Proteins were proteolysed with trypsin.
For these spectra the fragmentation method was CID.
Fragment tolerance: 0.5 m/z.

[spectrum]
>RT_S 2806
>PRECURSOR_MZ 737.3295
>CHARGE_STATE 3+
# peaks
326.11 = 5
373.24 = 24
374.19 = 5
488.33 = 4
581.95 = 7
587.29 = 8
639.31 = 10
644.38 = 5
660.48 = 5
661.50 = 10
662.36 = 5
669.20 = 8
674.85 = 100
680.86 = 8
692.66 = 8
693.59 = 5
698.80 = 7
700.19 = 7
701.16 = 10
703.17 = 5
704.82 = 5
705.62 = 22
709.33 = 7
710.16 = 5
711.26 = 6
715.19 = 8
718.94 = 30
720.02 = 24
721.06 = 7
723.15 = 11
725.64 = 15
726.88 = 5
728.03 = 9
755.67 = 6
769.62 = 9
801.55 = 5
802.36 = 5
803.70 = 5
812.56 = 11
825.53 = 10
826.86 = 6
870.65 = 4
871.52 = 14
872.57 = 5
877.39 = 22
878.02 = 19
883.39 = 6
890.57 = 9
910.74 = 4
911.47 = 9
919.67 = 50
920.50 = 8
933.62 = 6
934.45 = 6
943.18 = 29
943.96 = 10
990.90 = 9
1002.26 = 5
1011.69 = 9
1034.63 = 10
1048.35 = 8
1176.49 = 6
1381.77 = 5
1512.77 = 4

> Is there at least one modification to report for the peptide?
No, there is none to report.

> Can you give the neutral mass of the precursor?
2208.967 Da, which is the difference m/z − 1.00728 multiplied by 3.

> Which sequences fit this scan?
STHMTDEMDKYGNIVDPEK
Estimated confidence: 99%

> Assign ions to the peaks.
{"326.11": "b3+", "373.24": "y3+", "374.19": "y3+ isotope", "488.33": "y4+", "581.95": "y10++", "587.29": "y5+", "639.31": "y11++", "661.50": "b11-H2O++", "674.85": "y17+++", "698.80": "b12++", "704.82": "y12++", "769.62": "y13++", "802.36": "b7+", "812.56": "b14++", "826.86": "y14++", "871.52": "y8+", "872.57": "y8+ isotope", "877.39": "y15++", "919.67": "b16++", "943.18": "y16++", "1011.69": "y17++", "1034.63": "y9+", "1048.35": "b9+", "1176.49": "b10+"}

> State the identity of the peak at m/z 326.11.
m/z 326.11 = b3+; the first 3 residues (STH), charge 1+.

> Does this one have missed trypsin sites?
1, namely after K10.